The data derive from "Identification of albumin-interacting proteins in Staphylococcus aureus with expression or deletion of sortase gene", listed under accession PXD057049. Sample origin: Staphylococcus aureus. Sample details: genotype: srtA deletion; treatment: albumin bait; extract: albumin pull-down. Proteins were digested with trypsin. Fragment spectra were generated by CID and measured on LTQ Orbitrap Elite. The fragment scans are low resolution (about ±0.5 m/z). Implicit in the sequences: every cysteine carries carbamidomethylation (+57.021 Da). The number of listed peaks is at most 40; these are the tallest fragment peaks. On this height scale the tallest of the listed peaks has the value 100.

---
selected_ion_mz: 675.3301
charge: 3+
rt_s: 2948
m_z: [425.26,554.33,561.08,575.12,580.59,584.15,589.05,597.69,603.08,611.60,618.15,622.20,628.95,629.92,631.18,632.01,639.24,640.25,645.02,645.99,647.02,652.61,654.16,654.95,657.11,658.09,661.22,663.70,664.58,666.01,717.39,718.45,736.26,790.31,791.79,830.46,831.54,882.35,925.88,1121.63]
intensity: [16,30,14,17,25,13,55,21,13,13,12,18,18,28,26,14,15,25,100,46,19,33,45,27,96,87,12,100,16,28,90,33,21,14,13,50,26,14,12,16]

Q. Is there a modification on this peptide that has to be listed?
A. No, none.

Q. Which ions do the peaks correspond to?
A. 425.26 = y3; 554.33 = y4; 589.05 = b11-H2O^2; 618.15 = y10^2; 654.16 = b12^2; 717.39 = y5; 718.45 = y5 13C; 736.26 = b13^2; 790.31 = b7; 830.46 = y6; 831.54 = y6 13C; 882.35 = b15^2; 925.88 = b16^2; 1121.63 = y9

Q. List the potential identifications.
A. {"QEAKDAFLGSFLYEYSR": "very strong"}

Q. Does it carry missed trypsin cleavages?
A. 1, C-terminal to K4.

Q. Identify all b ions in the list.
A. b7, b12, b13, b15 and b16.